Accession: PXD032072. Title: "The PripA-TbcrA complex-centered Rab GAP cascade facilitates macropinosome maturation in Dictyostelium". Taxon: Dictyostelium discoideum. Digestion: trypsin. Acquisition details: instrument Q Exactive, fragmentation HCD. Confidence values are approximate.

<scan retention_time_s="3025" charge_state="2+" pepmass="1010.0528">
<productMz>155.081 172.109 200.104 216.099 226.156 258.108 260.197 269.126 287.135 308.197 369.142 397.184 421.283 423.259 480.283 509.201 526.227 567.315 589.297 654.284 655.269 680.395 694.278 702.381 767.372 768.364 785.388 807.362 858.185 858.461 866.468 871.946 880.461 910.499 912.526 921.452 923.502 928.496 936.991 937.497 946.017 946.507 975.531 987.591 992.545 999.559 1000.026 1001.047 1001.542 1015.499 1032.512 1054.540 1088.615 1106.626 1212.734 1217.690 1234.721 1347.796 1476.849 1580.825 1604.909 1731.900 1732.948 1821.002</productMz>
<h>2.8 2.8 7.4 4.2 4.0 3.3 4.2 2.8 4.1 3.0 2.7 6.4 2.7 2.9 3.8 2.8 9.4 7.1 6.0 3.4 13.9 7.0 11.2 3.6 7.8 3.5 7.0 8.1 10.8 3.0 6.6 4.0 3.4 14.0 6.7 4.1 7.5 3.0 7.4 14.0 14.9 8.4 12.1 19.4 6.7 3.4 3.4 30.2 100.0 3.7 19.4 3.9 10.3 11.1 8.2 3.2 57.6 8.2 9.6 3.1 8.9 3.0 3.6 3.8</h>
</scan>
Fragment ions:
- 172.109: a2
- 200.104: b2
- 216.099: int SQ
- 226.156: int PK
- 260.197: y2
- 269.126: b3-H2O
- 287.135: b3
- 308.197: int PPI
- 397.184: b4-H2O
- 421.283: int PPIL
- 423.259: y3
- 480.283: y4
- 526.227: b5-NH3
- 567.315: y5
- 680.395: y6
- 694.278: b6
- 807.362: b7
- 858.461: y15-NH3(2+)
- 871.946: b16-NH3(2+)
- 880.461: b16(2+)
- 910.499: y16(2+)
- 928.496: b17-NH3(2+)
- 936.991: b17(2+)
- 937.497: y17-NH3(2+)
- 946.017: y17(2+)
- 987.591: y9
- 1001.047: p-H2O(2+)
- 1001.542: p-NH3(2+)
- 1015.499: b9-NH3
- 1032.512: b9
- 1212.734: y11
- 1476.849: y13
- 1604.909: y14
- 1732.948: y15
Proposed sequence: QASQQELPKPPILSGYLK with a sodium ion in place of a proton (+21.982 Da); the site is not settled
How sure: 0.90
Competing matches: n/a
From protein: PH domain-containing protein DDB_G0275795 (DDB_G0275795, Q1ZXL0)
Residues: 115-132